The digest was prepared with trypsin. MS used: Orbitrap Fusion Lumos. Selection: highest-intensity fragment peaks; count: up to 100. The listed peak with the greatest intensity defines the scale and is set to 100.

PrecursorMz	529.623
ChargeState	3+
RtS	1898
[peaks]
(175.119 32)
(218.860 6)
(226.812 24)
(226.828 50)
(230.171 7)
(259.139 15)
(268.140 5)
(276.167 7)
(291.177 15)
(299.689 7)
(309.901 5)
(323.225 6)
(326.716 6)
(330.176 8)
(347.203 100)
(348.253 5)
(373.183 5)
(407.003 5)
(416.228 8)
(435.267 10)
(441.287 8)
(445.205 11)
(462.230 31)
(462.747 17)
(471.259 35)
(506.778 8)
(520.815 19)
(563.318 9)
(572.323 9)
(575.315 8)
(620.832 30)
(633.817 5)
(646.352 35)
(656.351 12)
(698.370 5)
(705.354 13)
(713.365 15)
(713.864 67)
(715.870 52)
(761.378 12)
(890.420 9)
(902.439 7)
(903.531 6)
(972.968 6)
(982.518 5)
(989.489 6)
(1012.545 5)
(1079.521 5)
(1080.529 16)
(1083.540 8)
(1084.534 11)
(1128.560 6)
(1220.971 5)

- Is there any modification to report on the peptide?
  Yes, it carries a TMTpro tag on the N-terminus and deamidation on N8.

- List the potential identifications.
  (+304.21)-HRVEDALN(+0.98)ATR (prob. 0.99)

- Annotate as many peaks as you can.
  175.119 [y1]; 259.139 [y2-NH3]; 276.167 [y2]; 291.177 [b2-NH3^2+]; 299.689 [b2^2+]; 330.176 [y3-NH3]; 347.203 [y3]; 445.205 [y4-NH3]; 462.230 [y4]; 462.747 [b5-NH3^2+]; 471.259 [b5^2+]; 506.778 [b6^2+]; 563.318 [b7^2+]; 575.315 [y5]; 620.832 [b8^2+]; 646.352 [y6]; 656.351 [b9^2+]; 761.378 [y7]; 890.420 [y8]; 989.489 [y9]; 1012.545 [b6]; 1128.560 [y10-NH3]